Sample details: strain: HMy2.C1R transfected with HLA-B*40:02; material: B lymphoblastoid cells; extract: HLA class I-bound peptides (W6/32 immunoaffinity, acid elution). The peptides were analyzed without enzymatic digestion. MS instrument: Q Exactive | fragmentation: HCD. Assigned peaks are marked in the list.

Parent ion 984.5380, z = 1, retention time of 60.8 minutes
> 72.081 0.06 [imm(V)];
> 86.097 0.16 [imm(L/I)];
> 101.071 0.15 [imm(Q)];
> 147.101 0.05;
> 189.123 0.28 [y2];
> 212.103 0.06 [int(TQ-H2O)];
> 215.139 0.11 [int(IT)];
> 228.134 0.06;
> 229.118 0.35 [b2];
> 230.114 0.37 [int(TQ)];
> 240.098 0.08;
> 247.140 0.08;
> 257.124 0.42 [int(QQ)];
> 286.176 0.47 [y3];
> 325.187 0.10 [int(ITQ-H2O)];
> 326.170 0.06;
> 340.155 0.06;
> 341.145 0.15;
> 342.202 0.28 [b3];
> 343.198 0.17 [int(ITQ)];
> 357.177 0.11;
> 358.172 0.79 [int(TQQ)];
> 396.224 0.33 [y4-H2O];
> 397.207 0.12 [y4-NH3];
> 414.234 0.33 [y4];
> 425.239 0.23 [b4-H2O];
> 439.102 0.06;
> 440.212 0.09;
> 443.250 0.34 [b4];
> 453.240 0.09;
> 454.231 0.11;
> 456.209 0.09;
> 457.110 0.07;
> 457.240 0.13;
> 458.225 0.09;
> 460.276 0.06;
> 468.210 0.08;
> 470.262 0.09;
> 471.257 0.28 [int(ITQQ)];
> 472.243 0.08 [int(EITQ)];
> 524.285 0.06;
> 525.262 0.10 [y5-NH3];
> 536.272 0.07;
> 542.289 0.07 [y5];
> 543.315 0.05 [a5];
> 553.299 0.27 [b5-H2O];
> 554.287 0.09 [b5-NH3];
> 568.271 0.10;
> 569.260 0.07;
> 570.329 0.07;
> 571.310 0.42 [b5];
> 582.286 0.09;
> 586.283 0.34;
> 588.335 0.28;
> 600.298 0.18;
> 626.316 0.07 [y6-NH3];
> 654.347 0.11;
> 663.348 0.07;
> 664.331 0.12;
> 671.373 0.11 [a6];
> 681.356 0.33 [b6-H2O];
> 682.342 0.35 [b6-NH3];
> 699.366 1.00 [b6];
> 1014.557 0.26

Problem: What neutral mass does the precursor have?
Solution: The neutral mass is 983.531 Da, from (m/z − 1.00728) × 1.

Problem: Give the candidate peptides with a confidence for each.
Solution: VEITQQPGL
Posterior probability: 99%
Alternatives: none in contention

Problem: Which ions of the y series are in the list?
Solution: y2, y3, y4 and y5.

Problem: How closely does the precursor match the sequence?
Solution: Calc. m/z 984.5360, error +2.0 ppm.